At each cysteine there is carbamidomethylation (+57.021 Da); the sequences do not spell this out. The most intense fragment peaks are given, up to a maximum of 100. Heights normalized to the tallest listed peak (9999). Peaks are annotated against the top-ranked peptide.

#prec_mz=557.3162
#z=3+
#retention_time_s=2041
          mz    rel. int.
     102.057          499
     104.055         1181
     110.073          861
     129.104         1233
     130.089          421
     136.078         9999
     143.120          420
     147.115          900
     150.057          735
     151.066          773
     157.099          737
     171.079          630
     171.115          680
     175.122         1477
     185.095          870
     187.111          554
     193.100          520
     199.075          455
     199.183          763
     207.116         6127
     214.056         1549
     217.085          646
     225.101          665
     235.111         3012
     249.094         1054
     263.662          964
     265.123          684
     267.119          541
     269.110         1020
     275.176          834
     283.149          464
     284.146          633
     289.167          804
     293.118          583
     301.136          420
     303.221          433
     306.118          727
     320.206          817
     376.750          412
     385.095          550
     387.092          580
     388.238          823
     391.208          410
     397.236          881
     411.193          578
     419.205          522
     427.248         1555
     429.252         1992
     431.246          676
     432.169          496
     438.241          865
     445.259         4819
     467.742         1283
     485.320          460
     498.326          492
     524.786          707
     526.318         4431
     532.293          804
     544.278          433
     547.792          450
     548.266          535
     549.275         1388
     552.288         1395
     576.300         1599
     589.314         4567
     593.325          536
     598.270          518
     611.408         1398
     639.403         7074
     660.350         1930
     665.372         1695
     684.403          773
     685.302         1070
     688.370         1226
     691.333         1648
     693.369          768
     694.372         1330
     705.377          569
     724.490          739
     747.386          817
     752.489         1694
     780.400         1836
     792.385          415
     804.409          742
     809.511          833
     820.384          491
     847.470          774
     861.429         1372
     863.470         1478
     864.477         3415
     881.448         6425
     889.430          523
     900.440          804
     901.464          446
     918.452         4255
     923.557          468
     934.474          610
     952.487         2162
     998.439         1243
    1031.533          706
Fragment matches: y1 = 175.122, b5++ = 263.662, b6++ = 320.206, b7++ = 376.750, b4 = 427.248, y4 = 431.246, a5 = 498.326, b5 = 526.318, y5 = 532.293, y6 = 589.314, a6 = 611.408, b6 = 639.403, y7 = 660.350, a7 = 724.490, y8 = 747.386, b7 = 752.489, y9 = 804.409, b8 = 809.511, y10 = 861.429, y11-H2O = 900.440, y11 = 918.452, b10 = 923.557, y12 = 1031.533
Top candidate: RGNVVIIGGGSAGTNAAR
Confidence: very strong
Molecular formula: C68H120N26O23
Matched intensity: 30%
Source protein: Alanine dehydrogenase (ald, A0A1D2KR64)
Location: 167-184
Taxon: Brochothrix thermosphacta
Neutral mass: 1668.927 Da
Order not fixed by the main ion series: R1-V4, N15-A17

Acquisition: The sample: material: bacterial cells; medium: meat simulation medium; time: exponential growth phase. Cleaved with trypsin. Instrument: Q Exactive HF-X, HCD.